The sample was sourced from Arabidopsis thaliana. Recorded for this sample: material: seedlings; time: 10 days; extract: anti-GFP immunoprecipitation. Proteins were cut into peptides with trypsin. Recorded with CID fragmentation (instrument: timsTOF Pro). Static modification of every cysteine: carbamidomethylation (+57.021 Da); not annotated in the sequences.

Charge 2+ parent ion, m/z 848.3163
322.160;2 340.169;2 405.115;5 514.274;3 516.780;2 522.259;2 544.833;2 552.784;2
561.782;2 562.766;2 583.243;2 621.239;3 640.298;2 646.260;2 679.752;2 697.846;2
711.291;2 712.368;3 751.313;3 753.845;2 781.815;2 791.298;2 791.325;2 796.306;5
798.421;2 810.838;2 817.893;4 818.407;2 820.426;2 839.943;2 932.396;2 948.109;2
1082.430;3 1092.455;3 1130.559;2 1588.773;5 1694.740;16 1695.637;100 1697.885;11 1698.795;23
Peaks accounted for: 932.396 (y7+), 646.260 (y10++ +AQC), 405.115 (b3+ +DCE), 751.313 (y6-H2O+)
Candidate: DCEAQCYEHYPHS (low)
Observed mass: 1694.618 Da